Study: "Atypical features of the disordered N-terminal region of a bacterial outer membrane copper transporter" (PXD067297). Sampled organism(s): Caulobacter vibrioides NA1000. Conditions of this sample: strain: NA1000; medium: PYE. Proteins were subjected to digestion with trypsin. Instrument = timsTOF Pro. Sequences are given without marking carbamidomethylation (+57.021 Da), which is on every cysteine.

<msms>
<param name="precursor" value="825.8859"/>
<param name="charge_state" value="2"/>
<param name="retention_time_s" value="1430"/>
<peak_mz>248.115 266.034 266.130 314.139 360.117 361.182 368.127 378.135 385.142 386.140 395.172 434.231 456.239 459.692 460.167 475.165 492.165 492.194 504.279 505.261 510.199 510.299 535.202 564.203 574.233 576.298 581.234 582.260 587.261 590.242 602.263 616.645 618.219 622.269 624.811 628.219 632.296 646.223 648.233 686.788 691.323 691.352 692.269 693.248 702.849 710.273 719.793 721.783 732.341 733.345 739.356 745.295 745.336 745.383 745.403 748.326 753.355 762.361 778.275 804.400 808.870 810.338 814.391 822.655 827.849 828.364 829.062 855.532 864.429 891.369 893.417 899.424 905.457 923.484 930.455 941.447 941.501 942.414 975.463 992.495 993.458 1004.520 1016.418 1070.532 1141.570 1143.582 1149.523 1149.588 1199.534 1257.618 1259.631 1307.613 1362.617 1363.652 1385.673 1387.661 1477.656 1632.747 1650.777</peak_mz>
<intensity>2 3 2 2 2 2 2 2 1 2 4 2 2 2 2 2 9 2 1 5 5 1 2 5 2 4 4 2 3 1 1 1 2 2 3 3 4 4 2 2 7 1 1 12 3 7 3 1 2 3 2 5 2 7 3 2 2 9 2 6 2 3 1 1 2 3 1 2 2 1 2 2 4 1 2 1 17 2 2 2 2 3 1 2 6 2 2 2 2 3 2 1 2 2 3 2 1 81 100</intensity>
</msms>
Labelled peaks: 361.182 [y3 +ADR], 632.296 [y6 +EAA], 745.383 [y7 +I], 941.501 [y9 +PV], 1070.532 [y10 +E], 1141.570 [y11 +A], 1385.673 [y13 +ED], 266.130 [b2 +QH], 395.172 [b3 +E], 510.199 [b4 +D], 581.234 [b5 +A], 710.273 [b6 +E], 923.484 [y9-H2O], 753.355 [y14-NH3++], 248.115 [b2-H2O], 378.135 [b3-NH3], 564.203 [b5-NH3], 692.269 [b6-H2O], 693.248 [b6-NH3], 1650.777 [precursor]
Candidates: {"QHEDAEPVIEAAADR": "99%"}
Mods: none | Elemental formula: C68H107N21O27 | Precursor error: -4.4 ppm | Explained intensity: 41% | Bond coverage: 8 of 14 | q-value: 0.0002 | Taxon: Caulobacter vibrioides | Residues the ladder does not order: Q1-H2, P7-V8, E10-A12, A13-R15